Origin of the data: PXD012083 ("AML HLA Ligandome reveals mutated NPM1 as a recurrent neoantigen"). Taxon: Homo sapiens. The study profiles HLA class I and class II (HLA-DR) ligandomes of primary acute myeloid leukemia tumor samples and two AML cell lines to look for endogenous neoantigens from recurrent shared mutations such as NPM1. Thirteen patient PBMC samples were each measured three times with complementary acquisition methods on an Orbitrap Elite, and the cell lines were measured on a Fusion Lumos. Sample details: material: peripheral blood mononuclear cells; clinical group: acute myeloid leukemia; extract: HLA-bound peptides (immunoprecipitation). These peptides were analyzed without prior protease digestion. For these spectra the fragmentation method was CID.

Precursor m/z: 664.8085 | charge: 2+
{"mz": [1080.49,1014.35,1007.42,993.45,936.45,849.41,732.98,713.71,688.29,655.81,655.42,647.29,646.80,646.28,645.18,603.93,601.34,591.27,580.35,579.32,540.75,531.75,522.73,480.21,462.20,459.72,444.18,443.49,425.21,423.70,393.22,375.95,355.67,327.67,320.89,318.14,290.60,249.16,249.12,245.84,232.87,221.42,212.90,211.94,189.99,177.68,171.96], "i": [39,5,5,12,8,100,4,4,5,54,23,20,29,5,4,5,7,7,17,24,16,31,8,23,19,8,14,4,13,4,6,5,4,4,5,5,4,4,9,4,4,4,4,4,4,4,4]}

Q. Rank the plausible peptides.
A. FTSGSPEETAFR (confidence 99%)

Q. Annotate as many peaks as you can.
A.
- 849.41: y7
- 655.81: precursor-18(2+)
- 1080.49: y10
- 531.75: y10-18(2+)
- 480.21: b5
- 462.20: b5-18
- 540.75: y10(2+)
- 425.21: y7(2+)
- 993.45: y9
- 249.12: b2
- 936.45: y8
- 459.72: y8-18(2+)
- 591.27: y11(2+)
- 393.22: y3
- 1007.42: b10
- 688.29: b7-18
- 318.14: b3-18